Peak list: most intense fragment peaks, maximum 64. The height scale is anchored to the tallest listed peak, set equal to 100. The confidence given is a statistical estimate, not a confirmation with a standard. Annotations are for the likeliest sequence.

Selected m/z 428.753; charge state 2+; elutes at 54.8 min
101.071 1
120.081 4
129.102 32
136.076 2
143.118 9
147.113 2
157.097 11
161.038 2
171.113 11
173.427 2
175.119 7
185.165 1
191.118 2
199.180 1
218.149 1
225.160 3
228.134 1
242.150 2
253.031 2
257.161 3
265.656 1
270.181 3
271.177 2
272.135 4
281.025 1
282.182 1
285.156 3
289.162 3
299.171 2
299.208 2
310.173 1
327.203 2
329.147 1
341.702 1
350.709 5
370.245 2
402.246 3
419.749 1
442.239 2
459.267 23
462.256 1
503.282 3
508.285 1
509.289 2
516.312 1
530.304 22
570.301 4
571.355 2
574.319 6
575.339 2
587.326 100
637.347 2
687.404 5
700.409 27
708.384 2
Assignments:
129.102 → a2
143.118 → IG-CO internal
157.097 → b2
171.113 → IG internal
175.119 → y1
228.134 → IN internal
242.150 → IGA internal
265.656 → y5^2
270.181 → b3
272.135 → y2-NH3
285.156 → GIN internal
289.162 → y2
299.171 → IGAG internal
299.208 → a4
327.203 → b4
350.709 → y7^2
402.246 → y3
419.749 → prec-H2O^2
442.239 → y4-NH3
459.267 → y4
530.304 → y5
570.301 → y6-NH3
587.326 → y6
700.409 → y7
Candidate: GVIGAGINR, 99%
Modified residues: none
Molecular formula: C36H65N13O11
Share of listed intensity explained: 81%
Bonds covered: 7 of 8
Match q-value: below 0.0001
Neutral mass: 855.491 Da

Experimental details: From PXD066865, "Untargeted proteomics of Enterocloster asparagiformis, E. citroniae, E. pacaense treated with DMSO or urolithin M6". Conditions of this sample: material: cell lysate; treatment: vehicle (DMSO); time: 4 h. Protein digestion was performed with trypsin. The peptides were measured on Orbitrap Fusion.